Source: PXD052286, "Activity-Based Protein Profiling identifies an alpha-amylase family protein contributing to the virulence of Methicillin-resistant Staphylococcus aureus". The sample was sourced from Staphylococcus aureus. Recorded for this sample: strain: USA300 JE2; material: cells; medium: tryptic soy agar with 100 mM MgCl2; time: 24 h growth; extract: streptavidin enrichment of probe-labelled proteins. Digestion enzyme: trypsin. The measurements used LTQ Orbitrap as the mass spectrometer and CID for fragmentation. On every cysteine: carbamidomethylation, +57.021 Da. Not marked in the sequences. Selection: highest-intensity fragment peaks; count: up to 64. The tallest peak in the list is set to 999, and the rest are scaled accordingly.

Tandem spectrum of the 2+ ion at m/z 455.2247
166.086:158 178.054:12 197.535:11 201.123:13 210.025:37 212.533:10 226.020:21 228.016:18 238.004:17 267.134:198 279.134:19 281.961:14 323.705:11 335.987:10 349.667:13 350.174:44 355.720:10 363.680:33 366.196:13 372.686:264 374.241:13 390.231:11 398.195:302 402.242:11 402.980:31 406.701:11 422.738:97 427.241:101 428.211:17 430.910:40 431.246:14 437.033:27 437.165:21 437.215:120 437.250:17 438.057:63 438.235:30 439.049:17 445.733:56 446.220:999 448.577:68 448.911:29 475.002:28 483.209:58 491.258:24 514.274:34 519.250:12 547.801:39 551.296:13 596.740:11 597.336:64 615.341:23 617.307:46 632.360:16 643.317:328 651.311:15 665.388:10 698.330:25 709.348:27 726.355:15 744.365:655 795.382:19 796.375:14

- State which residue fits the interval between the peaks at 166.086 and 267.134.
  It works out to 101.048, which fits threonine (T) (residue mass 101.048).

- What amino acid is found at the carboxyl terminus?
  It is phenylalanine (F).

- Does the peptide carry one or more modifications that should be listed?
  No, there is none to report.

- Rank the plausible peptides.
  RGGGVSETF
Probability correct: 0.90
Other possibilities: none in contention

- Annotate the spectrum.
  y1 at 166.09, y2 at 267.13, b8-H2O^2 at 363.68, b8^2 at 372.69, b5 at 427.24, p-H2O^2 at 446.22, y4 at 483.21, b6 at 514.27, b7 at 643.32, b8-H2O at 726.36, b8 at 744.37

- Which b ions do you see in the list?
  b5, b6, b7 and b8.